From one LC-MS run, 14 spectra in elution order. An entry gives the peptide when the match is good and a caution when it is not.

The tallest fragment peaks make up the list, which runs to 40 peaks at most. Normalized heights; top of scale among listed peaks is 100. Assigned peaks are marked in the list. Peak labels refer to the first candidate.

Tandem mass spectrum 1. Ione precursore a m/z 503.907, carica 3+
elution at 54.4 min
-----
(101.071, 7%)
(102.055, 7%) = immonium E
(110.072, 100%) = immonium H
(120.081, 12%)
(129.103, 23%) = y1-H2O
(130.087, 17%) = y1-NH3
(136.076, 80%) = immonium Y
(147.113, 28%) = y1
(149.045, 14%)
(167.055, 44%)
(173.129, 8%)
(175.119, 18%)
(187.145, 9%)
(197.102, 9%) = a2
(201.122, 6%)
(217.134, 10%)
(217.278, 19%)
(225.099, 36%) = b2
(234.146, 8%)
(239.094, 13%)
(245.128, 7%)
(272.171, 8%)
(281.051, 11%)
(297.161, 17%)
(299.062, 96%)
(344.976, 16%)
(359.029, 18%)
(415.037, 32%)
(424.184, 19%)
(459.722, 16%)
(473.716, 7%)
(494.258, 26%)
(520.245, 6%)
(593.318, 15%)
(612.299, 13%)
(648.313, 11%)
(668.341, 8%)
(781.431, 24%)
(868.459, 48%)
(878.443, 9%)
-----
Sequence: SHGTHEYHAETIK
Reliability: about even

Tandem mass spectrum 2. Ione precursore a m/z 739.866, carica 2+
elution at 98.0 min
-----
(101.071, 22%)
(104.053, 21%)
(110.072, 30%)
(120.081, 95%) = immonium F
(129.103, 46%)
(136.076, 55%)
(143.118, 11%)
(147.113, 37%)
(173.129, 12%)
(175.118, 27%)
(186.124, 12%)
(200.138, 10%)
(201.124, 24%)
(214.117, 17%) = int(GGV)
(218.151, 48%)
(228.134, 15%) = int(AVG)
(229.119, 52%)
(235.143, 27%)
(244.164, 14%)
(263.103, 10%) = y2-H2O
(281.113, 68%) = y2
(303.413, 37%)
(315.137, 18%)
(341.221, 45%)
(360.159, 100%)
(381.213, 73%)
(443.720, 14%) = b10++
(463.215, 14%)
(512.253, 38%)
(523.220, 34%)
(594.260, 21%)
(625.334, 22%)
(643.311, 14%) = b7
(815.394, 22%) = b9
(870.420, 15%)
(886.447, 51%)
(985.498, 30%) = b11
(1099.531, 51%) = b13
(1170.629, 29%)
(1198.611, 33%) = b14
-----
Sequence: RGTGGVDTAAVGGVFD
Reliability: highly likely
Mods: none

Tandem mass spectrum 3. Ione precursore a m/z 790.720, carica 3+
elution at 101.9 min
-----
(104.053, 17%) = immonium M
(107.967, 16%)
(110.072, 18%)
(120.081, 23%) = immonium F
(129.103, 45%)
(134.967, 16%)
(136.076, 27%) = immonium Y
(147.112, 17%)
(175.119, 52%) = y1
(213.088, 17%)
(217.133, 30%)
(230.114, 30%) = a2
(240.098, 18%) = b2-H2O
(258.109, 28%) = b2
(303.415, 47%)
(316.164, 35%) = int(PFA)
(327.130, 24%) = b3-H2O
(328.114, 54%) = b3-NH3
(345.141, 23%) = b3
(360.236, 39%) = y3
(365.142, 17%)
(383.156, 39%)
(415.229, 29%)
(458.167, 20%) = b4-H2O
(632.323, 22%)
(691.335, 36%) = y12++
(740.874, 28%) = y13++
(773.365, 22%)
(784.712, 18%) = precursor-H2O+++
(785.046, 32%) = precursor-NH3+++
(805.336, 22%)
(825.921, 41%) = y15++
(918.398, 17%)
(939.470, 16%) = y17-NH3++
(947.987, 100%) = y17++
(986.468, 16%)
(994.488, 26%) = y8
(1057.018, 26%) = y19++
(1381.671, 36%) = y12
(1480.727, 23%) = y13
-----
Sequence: QESMPFAVVGSDKEYQVN[Deamidated]GKR
Reliability: highly likely
Mods: deamidation on N18

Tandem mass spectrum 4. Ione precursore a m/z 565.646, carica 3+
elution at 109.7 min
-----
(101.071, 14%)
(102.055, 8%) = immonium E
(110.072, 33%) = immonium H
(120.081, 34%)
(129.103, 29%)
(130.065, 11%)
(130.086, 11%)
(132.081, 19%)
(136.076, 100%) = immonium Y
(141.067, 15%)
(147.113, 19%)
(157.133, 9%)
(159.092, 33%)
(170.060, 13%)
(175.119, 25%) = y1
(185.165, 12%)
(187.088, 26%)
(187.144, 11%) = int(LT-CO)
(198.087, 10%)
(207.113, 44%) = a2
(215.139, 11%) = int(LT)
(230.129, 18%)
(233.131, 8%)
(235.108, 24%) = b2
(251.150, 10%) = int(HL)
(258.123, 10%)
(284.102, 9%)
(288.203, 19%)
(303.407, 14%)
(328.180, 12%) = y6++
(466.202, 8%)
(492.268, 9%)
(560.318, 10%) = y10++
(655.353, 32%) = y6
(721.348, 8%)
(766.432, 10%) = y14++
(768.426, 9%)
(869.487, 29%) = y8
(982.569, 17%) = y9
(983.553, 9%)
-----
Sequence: YAEIVHLTLPD[Dehydrated]GTKR
Reliability: about even
Other contenders: YAEIVHLTLPDGT[Dehydrated]KR, less likely

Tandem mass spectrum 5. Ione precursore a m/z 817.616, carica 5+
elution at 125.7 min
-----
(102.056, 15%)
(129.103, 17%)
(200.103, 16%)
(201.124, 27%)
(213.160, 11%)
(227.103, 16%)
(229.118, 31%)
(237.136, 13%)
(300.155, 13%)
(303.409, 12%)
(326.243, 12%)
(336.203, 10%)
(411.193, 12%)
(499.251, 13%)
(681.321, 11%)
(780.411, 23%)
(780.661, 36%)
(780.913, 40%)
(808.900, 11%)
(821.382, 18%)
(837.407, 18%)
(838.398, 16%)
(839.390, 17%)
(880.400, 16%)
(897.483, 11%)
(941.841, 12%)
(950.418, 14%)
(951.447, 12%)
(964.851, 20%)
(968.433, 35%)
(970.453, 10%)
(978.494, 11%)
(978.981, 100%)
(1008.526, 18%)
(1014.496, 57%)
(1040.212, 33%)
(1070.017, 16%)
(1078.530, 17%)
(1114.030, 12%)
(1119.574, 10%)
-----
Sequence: unidentified

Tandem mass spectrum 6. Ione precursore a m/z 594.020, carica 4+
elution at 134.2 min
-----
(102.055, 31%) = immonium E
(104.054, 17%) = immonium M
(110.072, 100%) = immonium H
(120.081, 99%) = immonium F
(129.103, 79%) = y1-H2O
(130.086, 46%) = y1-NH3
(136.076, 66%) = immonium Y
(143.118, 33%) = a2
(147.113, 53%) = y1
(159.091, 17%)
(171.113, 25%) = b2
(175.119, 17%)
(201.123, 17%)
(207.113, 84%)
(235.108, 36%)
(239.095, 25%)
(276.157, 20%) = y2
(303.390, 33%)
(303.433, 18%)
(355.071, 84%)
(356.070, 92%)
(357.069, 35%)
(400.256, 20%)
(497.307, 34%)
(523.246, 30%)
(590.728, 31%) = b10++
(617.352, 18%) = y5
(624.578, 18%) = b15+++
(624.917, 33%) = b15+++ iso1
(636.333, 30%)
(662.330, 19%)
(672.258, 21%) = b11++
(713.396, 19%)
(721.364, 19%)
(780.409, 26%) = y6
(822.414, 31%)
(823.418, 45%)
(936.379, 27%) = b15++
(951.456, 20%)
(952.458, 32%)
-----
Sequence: VAMSHFEPNEYIHYDLLEK with a calcium ion in place of two protons (+37.947 Da) (unlocalised)
Reliability: about even

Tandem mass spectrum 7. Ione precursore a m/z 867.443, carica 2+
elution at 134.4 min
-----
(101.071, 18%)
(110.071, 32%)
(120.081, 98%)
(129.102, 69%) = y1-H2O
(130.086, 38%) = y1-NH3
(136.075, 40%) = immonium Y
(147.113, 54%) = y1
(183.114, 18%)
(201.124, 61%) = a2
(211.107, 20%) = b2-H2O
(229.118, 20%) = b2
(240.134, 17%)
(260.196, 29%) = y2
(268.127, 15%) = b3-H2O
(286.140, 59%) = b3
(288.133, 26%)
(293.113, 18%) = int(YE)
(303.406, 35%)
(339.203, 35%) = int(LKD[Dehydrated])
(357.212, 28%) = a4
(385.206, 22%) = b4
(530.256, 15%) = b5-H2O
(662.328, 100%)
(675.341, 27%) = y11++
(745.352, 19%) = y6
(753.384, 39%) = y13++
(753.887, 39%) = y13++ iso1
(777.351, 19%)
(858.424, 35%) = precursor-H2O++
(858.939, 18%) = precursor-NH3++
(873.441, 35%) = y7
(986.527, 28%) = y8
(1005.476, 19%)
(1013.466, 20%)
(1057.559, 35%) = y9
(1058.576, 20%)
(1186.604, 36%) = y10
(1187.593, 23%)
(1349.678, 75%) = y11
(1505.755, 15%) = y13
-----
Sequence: EVGVYEALKD[Dehydrated]DSWLK
Reliability: about even
Other contenders: EVGVYEALKDD[Dehydrated]SWLK, about even; EVGVYEALKDDS[Dehydrated]WLK, less likely

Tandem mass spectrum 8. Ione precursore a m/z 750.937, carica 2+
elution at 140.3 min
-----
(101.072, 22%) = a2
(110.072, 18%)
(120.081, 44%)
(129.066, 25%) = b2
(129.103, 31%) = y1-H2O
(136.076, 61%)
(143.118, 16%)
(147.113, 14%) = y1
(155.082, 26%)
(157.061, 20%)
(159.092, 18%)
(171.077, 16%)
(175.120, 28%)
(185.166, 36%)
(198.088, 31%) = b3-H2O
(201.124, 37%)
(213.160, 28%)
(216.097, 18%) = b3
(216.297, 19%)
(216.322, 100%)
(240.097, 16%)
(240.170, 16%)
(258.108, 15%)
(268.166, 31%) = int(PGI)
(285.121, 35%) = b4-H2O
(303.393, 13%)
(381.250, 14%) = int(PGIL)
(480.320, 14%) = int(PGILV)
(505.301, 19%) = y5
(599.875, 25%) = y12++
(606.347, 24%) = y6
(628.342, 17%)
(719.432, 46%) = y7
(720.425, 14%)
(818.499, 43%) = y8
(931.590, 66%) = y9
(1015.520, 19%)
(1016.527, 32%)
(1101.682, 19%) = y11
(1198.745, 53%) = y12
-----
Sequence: GASSPGILVLTTGLSK
Reliability: almost certain
Mods: none

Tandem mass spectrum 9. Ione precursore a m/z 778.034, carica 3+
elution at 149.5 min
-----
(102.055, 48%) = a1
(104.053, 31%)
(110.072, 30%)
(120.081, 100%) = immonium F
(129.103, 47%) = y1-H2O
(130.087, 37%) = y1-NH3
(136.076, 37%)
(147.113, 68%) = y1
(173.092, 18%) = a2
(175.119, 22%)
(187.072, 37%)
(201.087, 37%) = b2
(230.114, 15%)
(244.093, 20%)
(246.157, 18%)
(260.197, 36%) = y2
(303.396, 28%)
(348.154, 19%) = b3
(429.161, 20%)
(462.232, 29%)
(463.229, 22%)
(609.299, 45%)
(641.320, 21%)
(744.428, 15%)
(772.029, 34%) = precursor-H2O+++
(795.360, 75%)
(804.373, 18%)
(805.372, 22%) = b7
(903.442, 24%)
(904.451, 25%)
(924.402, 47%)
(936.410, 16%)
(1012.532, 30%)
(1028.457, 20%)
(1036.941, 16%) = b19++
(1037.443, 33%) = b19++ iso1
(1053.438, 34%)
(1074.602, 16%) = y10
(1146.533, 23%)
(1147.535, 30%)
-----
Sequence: EAFLNTEDKGDSLDSVEALIK with a calcium ion in place of two protons (+37.947 Da); the site is not settled
Reliability: about even

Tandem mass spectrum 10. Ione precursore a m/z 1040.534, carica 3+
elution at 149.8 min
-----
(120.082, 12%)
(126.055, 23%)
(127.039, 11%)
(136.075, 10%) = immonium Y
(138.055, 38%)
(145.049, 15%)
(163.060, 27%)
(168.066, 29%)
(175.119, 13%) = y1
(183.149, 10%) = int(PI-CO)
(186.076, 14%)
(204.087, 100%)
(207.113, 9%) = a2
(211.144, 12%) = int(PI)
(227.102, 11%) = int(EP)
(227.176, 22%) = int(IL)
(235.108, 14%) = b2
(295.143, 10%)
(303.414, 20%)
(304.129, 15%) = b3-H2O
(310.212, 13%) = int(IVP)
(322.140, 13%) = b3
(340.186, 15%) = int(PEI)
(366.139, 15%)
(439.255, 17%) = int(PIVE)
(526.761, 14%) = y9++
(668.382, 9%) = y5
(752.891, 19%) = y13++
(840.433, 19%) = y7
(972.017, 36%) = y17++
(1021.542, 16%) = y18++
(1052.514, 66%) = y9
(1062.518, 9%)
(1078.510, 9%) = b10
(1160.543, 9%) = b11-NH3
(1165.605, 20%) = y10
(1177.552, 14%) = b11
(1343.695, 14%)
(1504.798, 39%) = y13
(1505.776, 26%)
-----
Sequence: YASICQQNGIVPIVEPEILPDGDHDLKR
Reliability: highly likely
Mods: none

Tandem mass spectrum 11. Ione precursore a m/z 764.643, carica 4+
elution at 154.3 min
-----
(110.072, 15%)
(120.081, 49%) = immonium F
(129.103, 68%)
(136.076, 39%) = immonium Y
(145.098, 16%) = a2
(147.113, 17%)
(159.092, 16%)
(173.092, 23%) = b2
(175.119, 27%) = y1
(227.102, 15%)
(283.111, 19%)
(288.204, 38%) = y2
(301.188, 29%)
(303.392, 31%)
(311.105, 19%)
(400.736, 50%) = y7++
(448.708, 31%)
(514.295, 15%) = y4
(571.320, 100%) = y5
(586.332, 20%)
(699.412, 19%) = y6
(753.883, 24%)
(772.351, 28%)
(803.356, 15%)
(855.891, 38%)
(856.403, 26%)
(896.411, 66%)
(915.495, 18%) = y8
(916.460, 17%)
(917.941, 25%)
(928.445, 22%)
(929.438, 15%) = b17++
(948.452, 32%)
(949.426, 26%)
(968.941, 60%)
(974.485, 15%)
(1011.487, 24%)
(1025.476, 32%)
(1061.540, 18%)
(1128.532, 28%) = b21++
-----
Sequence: TATESFASDPILYRPVAVALDTKGPEIR + a potassium ion in place of a proton (+37.956 Da) (site open)
Reliability: about even

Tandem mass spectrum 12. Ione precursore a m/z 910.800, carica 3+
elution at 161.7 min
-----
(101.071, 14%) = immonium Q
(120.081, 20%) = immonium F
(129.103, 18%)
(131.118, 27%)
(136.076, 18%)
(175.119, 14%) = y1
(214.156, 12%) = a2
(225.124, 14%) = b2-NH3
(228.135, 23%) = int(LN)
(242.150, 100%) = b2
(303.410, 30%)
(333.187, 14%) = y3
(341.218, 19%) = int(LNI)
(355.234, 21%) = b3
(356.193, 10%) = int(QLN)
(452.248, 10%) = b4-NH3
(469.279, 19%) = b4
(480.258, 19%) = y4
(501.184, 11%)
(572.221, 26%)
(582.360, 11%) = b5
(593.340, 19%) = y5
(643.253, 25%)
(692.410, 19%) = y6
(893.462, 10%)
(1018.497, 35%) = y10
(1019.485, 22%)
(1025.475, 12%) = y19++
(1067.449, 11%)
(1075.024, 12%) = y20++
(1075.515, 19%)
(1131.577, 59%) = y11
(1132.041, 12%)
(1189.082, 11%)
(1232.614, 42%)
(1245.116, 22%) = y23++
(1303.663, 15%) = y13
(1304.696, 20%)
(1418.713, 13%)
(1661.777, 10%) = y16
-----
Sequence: LQLNIVEMKDENATLD[Dehydrated]GGDVLFTGR
Reliability: about even
Other contenders: LQLNIVEMKDENATLDGGD[Dehydrated]VLFTGR, about even

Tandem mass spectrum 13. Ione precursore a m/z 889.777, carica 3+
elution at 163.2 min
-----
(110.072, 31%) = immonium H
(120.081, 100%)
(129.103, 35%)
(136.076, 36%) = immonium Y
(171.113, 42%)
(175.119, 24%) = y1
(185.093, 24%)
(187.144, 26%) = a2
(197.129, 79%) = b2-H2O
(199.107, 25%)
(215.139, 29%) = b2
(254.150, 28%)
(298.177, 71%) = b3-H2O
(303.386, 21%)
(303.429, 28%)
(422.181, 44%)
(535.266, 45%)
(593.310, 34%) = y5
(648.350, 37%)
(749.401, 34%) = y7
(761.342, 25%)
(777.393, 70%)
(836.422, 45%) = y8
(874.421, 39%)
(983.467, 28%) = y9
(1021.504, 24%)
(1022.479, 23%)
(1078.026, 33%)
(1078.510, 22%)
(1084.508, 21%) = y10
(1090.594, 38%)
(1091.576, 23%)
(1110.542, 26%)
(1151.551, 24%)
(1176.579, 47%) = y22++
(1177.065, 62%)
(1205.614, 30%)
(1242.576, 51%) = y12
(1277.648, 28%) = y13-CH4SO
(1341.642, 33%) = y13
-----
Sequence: LTTPTYGDLNHLVSATM[Oxidation]SGVTTCLR
Reliability: highly likely
Mods: oxidation on M17

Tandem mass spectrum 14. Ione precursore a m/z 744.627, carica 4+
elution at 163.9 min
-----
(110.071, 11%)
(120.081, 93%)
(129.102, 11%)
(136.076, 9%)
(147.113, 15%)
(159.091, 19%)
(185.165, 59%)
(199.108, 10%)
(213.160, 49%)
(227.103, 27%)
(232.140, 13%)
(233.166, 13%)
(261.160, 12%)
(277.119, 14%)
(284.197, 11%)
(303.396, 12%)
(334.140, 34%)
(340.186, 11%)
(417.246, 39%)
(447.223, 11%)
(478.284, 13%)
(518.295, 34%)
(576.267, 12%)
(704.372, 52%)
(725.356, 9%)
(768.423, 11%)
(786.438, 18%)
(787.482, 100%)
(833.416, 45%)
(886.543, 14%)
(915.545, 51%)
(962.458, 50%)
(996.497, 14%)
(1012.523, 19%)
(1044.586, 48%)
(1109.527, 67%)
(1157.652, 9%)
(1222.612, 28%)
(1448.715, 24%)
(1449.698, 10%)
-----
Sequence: unidentified

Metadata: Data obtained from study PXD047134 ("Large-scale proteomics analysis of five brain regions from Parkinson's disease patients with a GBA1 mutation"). The sample originates from Homo sapiens. Non-targeted proteomics of post-mortem brain tissue from Parkinson's disease patients with a GBA1 mutation, idiopathic Parkinson's disease patients and matched controls. The study asks how protein levels and pathways differ between these groups across five brain regions. Recorded for this sample: material: brain tissue; clinical group: idiopathic Parkinson's disease. Peptides were generated by digestion with trypsin. The instrument in this experiment was Q Exactive HF; ions were fragmented by HCD.